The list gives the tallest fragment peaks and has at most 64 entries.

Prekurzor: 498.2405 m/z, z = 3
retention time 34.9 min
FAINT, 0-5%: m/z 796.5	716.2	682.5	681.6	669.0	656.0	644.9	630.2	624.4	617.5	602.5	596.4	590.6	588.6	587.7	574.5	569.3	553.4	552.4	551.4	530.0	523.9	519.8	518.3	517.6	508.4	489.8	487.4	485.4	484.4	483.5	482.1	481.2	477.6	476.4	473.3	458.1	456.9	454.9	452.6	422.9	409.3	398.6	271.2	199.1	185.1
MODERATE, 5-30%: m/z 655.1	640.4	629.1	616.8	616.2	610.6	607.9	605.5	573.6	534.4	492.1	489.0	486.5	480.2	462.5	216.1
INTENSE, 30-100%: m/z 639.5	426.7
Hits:
#1 TNPIYMM(ox)VHSGAR (possible, 50%)
#2 TNPIYM(ox)MVHSGAR (possible, 40%)
Source protein: DNA-directed RNA polymerase subunit beta' (rpoC, A0A9X5LVD1); Position in protein: 778-790; Taxon: Cutibacterium granulosum; Observed mass: 1491.700 Da
Assigned peaks for the leading candidate:
- y11++, 639.5
- y11+++, 426.7
- b2, 216.1

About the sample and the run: Taxon: Cutibacterium granulosum DSM 20700. Proteolytic enzyme: trypsin. Tandem mass spectra were obtained on Orbitrap Fusion Lumos by means of CID fragmentation. Fragments were measured at unit resolution, so match them within 0.5 m/z.